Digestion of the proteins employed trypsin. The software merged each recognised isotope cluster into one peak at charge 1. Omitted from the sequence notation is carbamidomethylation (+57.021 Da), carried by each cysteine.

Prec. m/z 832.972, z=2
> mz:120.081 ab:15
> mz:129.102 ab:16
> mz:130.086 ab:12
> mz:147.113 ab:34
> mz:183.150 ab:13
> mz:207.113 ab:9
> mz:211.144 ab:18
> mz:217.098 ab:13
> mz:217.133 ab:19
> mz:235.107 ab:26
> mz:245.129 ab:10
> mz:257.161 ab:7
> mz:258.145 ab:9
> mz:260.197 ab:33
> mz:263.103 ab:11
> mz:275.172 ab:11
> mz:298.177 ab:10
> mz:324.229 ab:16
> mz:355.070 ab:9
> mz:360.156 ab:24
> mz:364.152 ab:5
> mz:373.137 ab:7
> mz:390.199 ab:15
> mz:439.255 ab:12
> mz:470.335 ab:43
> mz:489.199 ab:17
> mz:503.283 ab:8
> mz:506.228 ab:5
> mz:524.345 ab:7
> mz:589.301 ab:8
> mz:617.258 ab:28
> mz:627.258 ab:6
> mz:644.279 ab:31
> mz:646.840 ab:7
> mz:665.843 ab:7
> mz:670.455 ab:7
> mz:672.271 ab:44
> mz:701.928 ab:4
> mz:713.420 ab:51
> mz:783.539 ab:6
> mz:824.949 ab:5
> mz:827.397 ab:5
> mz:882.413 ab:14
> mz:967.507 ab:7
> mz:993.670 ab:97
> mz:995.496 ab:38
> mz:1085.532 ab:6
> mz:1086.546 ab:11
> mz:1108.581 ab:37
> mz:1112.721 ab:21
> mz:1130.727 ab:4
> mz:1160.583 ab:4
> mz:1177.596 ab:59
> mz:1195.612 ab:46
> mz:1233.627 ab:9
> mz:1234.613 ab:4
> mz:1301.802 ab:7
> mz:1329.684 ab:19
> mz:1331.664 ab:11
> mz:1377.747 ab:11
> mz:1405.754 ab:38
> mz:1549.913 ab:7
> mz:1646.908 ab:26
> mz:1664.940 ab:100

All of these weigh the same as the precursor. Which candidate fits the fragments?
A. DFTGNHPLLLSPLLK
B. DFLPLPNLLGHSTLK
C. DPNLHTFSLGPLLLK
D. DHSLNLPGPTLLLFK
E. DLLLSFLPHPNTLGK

The answer is A. Matched fragment ions of the b and y series: 19 for A, 6 for B, 5 for C, 2 for D and 2 for E.

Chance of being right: 0.99
Marked peaks: parent 1664.940 | y9 993.670 | b11-H2O 1177.596 | b11 1195.612 | b6 672.271 | y4 470.335 | b13 1405.754 | b9 995.496 | b10 1108.581 | y1 147.113 | y2 260.197 | a6 644.279 | a2 235.107 | y10-H2O 1112.721 | PL internal 211.144 | PLL internal 324.229 | y1-H2O 129.102 | Imm-F 120.081 | b8 882.413 | PL-CO internal 183.150 | y1-NH3 130.086 | b2 263.103 | a13 1377.747 | LSP internal 298.177 | b11-H2O++ 589.301 | y12 1301.802 | y14 1549.913 | PLLLS internal 524.345 | y6 670.455 | a9 967.507 | b12++ 646.840 | y7 783.539 | b3 364.152 | y13++ 701.928 | y10 1130.727